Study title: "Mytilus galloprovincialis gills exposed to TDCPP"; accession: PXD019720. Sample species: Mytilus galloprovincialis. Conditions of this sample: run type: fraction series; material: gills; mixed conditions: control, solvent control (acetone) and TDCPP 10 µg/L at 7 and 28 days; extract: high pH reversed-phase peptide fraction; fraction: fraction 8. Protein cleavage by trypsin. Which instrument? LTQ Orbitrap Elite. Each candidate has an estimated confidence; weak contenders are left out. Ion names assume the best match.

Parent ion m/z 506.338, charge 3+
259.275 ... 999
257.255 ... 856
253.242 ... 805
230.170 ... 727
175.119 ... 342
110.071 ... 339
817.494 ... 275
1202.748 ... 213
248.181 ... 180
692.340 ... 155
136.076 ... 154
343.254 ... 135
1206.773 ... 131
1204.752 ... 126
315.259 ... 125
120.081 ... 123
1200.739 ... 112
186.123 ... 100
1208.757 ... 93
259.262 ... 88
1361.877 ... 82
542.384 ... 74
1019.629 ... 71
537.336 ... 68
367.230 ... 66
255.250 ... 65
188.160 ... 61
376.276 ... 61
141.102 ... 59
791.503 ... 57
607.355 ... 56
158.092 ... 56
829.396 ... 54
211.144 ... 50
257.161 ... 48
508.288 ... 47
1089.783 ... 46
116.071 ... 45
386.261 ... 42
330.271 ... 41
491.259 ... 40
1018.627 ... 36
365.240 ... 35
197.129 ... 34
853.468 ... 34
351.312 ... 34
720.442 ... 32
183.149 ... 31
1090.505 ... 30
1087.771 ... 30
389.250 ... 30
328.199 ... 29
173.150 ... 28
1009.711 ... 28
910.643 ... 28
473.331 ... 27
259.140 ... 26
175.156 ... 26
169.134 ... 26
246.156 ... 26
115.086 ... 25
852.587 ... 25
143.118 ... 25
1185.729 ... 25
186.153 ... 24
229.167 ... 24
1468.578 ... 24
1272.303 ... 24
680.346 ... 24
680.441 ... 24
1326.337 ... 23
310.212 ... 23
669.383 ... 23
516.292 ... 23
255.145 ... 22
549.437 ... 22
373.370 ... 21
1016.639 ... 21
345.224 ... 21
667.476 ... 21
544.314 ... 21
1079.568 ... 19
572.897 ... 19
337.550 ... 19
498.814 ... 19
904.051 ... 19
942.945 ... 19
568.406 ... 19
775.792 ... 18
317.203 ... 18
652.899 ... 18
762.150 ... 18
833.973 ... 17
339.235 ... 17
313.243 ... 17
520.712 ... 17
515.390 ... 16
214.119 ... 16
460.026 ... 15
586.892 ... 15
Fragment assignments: 136.076 imm(Y), 158.092 y1-NH3, 175.119 y1, 230.170 cleaved tag, 257.161 y2-NH3, 315.259 a1, 328.199 y3-NH3, 343.254 b1, 345.224 y3, 491.259 y4-NH3, 508.288 y4, 586.892 b6++, 607.355 y5, 720.442 y6, 817.494 y7, 910.643 b4, 1009.711 b5
Likeliest peptide: (tmt)-IK(tmt)PLVYAVR [high, 99%]
Theoretical neutral mass: 1515.9907 Da
Share of listed intensity explained: 25%
Bond coverage: 7 of 8
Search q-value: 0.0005
Taxon: Mytilus galloprovincialis
Precursor neutral mass: 1515.992 Da
Order not fixed by the main ion series: A7-V8